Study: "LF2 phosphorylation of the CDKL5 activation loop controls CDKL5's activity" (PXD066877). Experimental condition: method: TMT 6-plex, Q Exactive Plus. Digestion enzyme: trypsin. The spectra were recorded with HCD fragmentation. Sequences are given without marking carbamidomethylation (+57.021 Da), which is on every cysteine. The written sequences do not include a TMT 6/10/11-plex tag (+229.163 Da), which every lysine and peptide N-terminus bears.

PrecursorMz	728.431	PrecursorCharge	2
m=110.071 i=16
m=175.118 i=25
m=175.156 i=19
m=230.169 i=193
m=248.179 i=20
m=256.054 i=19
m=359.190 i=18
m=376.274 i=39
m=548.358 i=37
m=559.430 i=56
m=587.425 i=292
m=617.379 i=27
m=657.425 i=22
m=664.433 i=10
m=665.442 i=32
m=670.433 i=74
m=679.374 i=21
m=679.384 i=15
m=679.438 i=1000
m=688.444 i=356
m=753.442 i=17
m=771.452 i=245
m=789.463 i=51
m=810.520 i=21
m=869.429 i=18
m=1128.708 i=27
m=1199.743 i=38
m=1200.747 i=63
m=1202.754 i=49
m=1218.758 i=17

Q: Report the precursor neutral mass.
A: It comes to 1454.847 Da, via (m/z − 1.00728) × 2.

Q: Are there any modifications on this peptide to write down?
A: Yes, this peptide has phosphorylation on S4.

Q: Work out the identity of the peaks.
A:
tag ion 230.169
y1+ 376.274
y3+ 548.358
a1+ 559.430
b1+ 587.425
y4-H3PO4+ 617.379
parent-H3PO4++ 679.438
y6-H3PO4+ 771.452
b4-H3PO4+ 810.520
y6+ 869.429

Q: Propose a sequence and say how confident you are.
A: KPGS[+79.9663]ATK (prob. 95%)

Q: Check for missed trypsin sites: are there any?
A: It has none.